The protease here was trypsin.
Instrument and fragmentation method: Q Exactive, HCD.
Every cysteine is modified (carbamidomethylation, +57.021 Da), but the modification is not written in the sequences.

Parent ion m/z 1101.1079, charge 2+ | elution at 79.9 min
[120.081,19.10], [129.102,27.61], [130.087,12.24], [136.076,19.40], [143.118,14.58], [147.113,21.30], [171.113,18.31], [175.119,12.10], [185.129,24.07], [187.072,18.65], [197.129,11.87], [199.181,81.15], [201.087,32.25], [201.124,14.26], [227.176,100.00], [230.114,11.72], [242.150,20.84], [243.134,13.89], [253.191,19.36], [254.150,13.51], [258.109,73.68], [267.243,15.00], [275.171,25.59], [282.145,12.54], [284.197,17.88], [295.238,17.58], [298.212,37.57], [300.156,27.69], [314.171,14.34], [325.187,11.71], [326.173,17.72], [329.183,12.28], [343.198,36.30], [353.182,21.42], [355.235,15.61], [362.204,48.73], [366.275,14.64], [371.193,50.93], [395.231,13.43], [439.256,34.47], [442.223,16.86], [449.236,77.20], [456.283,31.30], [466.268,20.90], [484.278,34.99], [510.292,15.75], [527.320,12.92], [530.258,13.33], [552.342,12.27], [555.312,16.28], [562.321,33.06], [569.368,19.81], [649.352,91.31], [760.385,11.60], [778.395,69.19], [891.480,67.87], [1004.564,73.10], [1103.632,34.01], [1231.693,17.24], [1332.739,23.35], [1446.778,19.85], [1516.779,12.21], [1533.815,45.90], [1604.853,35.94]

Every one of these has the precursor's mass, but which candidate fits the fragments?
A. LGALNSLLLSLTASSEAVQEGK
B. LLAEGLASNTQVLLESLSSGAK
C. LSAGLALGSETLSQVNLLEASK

Answer B: LLAEGLASNTQVLLESLSSGAK. Matching the b and y ions to the spectrum gives 5 for A, 18 for B and 3 for C.

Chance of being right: 99%
Fragment annotation:
129.102: y1-18
130.087: y1-17
143.118: int. GL-28
147.113: y1
171.113: int. GL
185.129: int. LA
187.072: int. EG
199.181: a2
201.087: int. AE
201.124: y2-17
227.176: b2
230.114: int. TQ
242.150: int. GLA
243.134: int. LE
258.109: int. AEG
275.171: y3
282.145: int. EGL-18
298.212: b3
300.156: int. EGL
314.171: int. LAE
329.183: int. TQV
362.204: y4
371.193: int. LAEG
449.236: y5
456.283: a5
466.268: b5-18
484.278: b5
562.321: y6
649.352: y7
760.385: y8-18
778.395: y8
891.480: y9
1004.564: y10
1103.632: y11
1231.693: y12
1332.739: y13
1446.778: y14
1516.779: y15-17
1533.815: y15
1604.853: y16